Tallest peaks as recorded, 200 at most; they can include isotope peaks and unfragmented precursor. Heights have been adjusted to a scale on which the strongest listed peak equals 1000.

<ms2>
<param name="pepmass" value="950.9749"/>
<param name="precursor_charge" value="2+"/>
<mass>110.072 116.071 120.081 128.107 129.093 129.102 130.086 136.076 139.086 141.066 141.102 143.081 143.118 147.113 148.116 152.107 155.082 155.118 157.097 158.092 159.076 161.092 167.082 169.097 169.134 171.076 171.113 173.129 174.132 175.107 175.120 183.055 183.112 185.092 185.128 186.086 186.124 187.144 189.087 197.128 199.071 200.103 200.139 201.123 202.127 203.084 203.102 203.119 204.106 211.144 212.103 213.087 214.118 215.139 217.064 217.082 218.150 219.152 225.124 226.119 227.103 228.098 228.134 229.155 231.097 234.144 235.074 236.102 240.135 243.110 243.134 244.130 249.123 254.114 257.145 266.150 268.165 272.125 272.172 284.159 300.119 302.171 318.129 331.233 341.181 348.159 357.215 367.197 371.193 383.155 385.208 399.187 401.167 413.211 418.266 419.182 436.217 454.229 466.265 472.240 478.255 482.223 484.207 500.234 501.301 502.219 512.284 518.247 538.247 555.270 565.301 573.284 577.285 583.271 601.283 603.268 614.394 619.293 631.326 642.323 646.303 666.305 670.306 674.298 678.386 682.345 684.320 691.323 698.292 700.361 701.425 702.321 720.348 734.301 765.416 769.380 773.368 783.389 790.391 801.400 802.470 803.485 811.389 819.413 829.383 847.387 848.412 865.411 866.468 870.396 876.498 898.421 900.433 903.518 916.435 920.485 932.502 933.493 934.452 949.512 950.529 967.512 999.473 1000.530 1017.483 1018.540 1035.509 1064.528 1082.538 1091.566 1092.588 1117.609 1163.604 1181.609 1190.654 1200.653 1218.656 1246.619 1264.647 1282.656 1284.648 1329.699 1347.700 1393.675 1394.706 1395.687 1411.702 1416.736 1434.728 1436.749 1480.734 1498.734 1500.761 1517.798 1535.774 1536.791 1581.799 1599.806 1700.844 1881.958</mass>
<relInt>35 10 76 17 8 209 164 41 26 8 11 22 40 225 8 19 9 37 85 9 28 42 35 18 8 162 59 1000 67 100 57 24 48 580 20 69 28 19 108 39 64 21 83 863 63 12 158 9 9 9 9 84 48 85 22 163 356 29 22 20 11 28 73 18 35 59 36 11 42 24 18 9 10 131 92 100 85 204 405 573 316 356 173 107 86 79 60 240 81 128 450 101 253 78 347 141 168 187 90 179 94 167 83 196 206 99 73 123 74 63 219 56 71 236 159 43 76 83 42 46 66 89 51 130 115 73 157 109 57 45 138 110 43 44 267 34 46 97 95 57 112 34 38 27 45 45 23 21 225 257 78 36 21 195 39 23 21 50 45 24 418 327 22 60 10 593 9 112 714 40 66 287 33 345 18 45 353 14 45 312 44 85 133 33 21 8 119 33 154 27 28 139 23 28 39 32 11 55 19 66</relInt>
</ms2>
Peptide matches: {"SLTTSETVDTTSLM(ox)SIAK": "confident"}
Monoisotopic mass: 1899.9347 Da | Intensity explained: 60% | Backbone bonds with an ion: 16 of 17 | Neutral mass: 1899.935 Da | Order taken from the database: S1-L2
Peaks accounted for:
m/z 147.113: y1
m/z 218.150: y2
m/z 331.233: y3
m/z 418.266: y4
m/z 565.301: y5
m/z 678.386: y6
m/z 765.416: y7
m/z 866.468: y8
m/z 967.512: y9
m/z 1082.538: y10
m/z 1181.609: y11
m/z 1282.656: y12
m/z 1411.702: y13
m/z 1498.734: y14
m/z 201.123: b2
m/z 302.171: b3
m/z 619.293: b6
m/z 720.348: b7
m/z 819.413: b8
m/z 129.102: y1-H2O
m/z 130.086: y1-NH3
m/z 200.139: y2-H2O
m/z 501.301: y5-CH4SO
m/z 802.470: y8-CH4SO
m/z 903.518: y9-CH4SO
m/z 1018.540: y10-CH4SO
m/z 1064.528: y10-H2O
m/z 1117.609: y11-CH4SO
m/z 1163.604: y11-H2O
m/z 1218.656: y12-CH4SO
m/z 1264.647: y12-H2O
m/z 1347.700: y13-CH4SO
m/z 1393.675: y13-H2O
m/z 1434.728: y14-CH4SO
m/z 1535.774: y15-CH4SO
m/z 183.112: b2-H2O
m/z 284.159: b3-H2O
m/z 385.208: b4-H2O
m/z 472.240: b5-H2O
m/z 601.283: b6-H2O
m/z 801.400: b8-H2O
m/z 173.129: a2
m/z 161.092: int(TS-CO)
m/z 171.076: int(TS-H2O)
m/z 175.107: int(TT-CO)
m/z 185.092: int(TT-H2O)
m/z 185.128: int(IA)
m/z 187.144: int(LT-CO)
m/z 189.087: int(TS)
m/z 197.128: int(LT-H2O)
m/z 199.071: int(SE-H2O)
m/z 203.102: int(TT)
m/z 213.087: int(ET-H2O)
m/z 215.139: int(LT)
m/z 217.064: int(M(ox)S-H2O)
m/z 217.082: int(SE)
m/z 231.097: int(ET)
m/z 235.074: int(M(ox)S)
m/z 300.119: int(TSE-H2O)
m/z 318.129: int(TSE)
m/z 348.159: int(SLM(ox))
m/z 148.116: y1 isotope
m/z 174.132: a2 isotope
m/z 202.127: b2 isotope
m/z 204.106: int(TT) isotope
m/z 219.152: y2 isotope

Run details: Organisms in this study: Spodoptera frugiperda and Trichoplusia ni. The proteins underwent trypsin digestion. Where isotope peaks gave a fragment's charge, it was converted to its singly charged m/z.